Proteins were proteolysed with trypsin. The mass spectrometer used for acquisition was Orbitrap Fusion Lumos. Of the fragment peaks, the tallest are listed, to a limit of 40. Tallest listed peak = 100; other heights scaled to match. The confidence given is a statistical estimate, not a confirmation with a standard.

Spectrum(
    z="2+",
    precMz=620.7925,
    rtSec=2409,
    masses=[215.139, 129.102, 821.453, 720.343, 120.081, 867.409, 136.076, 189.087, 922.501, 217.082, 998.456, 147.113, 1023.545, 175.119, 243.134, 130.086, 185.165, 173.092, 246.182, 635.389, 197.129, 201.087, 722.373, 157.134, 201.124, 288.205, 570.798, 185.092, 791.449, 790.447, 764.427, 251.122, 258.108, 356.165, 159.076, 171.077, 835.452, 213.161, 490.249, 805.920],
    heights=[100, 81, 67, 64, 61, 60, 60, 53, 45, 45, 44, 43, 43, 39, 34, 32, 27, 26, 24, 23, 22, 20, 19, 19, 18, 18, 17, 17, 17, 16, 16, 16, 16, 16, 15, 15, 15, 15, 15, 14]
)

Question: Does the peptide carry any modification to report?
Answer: Modifications to report: none.

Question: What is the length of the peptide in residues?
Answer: Its length is 10 residues.

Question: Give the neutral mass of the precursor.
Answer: Evaluating 2 × (m/z − 1.00728) gives 1239.570 Da.

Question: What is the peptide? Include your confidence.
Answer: EIMFTEEDVK
Match probability: 0.99

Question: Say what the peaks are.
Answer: 147.113 is y1; 246.182 is y2; 490.249 is y4; 720.343 is y6; 867.409 is y7; 998.456 is y8; 243.134 is b2; 129.102 is y1-18; 130.086 is y1-17; 356.165 is b3-18; 215.139 is a2; 120.081 is imm(F)

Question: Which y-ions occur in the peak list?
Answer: y1, y2, y4, y6, y7 and y8.

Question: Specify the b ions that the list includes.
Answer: b2.

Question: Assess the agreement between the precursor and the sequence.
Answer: A theoretical m/z of 620.7919 puts the error at +0.9 ppm.